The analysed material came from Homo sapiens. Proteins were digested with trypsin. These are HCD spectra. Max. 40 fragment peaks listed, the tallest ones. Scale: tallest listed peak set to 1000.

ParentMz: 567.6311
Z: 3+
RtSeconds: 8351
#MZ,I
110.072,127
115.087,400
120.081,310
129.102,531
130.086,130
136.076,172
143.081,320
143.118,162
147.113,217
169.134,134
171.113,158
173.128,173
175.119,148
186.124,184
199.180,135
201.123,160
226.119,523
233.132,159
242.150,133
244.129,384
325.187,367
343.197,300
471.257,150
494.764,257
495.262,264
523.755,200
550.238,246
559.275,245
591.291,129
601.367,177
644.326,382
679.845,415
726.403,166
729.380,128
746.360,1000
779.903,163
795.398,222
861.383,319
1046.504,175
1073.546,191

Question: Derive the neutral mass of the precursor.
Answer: Applying (m/z − 1.00728) × 3 yields 1699.871 Da.

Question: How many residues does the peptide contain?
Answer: Residue count: 16.

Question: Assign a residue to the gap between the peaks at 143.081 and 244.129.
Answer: A gap of 101.048 fits threonine (T), residue mass 101.048.

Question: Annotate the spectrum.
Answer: 175.119 = y1 +R, 550.238 = y4 +QC(cam)S, 746.360 = y6 +PV, 861.383 = y7 +D, 1046.504 = y9 +GK, 523.755 = y9++, 559.275 = y10++ +A, 644.326 = y12++ +GL, 679.845 = y13++ +A, 729.380 = y14++ +V, 779.903 = y15++ +T, 143.081 = b1 +(carb)-V, 244.129 = b2 +T, 343.197 = b3 +V, 471.257 = b5 +AG, 226.119 = b2-H2O, 325.187 = b3-H2O, 115.087 = a1, 143.118 = int. VA-CO, 171.113 = int. VA, 173.128 = int. TV-CO, 186.124 = int. GK, 201.123 = int. TV, 242.150 = int. AGL

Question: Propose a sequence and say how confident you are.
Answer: (carb)-VTVAGLAGKDPVQC(cam)SR
Conf.: 99%

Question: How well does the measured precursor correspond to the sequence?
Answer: With a calculated m/z of 567.6298, the error comes to +2.3 ppm.